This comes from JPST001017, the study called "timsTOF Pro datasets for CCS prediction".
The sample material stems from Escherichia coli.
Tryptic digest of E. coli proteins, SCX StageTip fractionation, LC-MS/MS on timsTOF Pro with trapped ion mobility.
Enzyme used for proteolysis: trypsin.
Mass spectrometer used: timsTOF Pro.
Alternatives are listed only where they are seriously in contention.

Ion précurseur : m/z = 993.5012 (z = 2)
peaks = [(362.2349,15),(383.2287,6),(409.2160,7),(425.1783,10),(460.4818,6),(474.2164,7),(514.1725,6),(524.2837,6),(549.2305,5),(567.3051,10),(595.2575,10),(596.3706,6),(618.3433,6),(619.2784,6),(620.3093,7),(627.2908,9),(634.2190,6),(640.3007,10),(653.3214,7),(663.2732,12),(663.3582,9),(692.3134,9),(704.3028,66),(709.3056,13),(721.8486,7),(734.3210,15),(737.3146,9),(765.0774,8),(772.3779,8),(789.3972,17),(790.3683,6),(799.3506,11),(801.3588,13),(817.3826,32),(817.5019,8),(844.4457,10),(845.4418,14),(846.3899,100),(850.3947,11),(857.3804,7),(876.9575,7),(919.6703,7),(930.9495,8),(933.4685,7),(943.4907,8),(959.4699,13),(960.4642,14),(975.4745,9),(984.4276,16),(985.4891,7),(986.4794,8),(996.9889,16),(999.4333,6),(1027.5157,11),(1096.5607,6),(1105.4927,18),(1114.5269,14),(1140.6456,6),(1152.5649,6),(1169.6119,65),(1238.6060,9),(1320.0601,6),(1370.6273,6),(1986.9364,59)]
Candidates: {"[Gln->pyro-Glu]-QLAFNM[Oxidation]LPLLPDSEGSVR": "highly likely"}
PTMs: cyclisation to pyroglutamate on the N-terminus and oxidation on M6; Precursor error: -2.5 ppm; From protein: USG-1 protein (usg, P08390); Protein's organism: Escherichia coli
Fragment assignments: 846.3899 y8, 704.3028 b6, 1169.6119 y11, 817.3826 b7, 959.4699 y9, 1027.5157 b9, 640.3007 b6-CH4SO, 772.3779 y14++, 1152.5649 y11-NH3